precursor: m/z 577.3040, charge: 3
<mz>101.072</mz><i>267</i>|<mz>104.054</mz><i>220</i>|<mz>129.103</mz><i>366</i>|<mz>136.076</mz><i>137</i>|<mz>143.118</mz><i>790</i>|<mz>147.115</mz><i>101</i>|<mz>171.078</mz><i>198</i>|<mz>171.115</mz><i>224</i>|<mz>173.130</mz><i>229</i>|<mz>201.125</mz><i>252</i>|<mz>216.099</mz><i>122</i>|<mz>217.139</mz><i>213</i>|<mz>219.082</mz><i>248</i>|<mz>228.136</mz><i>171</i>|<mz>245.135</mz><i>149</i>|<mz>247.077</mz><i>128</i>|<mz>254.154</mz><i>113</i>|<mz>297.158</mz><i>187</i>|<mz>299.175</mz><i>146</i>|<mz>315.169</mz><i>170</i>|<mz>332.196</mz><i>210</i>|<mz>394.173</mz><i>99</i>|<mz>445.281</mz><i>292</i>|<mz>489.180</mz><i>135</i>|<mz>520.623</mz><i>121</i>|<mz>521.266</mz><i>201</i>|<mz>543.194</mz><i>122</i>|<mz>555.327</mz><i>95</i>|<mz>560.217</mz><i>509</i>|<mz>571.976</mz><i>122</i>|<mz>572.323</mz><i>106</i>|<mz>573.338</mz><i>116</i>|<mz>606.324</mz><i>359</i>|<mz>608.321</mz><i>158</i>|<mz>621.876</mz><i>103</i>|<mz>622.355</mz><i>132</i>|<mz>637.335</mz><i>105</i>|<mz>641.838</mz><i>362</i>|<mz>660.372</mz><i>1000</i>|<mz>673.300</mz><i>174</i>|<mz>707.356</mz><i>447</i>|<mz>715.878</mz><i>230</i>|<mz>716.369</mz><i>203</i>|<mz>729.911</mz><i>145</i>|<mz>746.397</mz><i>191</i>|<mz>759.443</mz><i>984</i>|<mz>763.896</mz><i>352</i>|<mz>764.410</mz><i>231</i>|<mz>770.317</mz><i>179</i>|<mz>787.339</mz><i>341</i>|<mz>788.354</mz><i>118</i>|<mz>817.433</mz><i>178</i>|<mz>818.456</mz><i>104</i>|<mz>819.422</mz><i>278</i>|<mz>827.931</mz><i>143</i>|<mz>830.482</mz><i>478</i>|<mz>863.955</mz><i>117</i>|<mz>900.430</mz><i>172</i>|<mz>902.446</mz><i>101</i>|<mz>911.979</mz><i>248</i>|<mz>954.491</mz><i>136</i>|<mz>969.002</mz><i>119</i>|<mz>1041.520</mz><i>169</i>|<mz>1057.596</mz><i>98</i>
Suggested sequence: DMQNAINLAVSQINAK, 99%
Modified residues: none
Formula: C72H124N22O25S
Error: +4.2 ppm
Share of listed intensity explained: 54%
Bonds covered: 12 of 15
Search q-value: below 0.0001
Source protein: Leu/Ile/Val-binding protein family signature (DEACI_1620, A0A8S0XWE0)
Residues: 62-77
Taxon: Acididesulfobacillus acetoxydans
Measured neutral mass: 1728.890 Da
Peak assignments: immonium Q at 101.072, immonium M at 104.054, y1-H2O at 129.103, int AV-CO at 143.118, y1 at 147.115, int AV at 171.115, y2-NH3 at 201.125, int SQ at 216.099, a2 at 219.082, int IN at 228.136, b2 at 247.077, int NAI at 299.175, y3-NH3 at 315.169, y3 at 332.196, y4 at 445.281, b4 at 489.180, b5-NH3 at 543.194, b5 at 560.217, y5 at 573.338, y6 at 660.372, b6 at 673.300, y7 at 759.443, b7-NH3 at 770.317, b7 at 787.339, y8 at 830.482, b8 at 900.430, y10 at 1057.596

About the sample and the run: This sample is of Acididesulfobacillus acetoxydans origin. Experimental condition: strain: DSM 29876; material: cells; medium: anoxic basal medium with glycerol and yeast extract; time: mid-exponential phase; treatment: nitrate as electron acceptor (20 mM nitrate). Peptides were produced with trypsin as the protease. Run on Orbitrap Exploris 480, fragmented with HCD.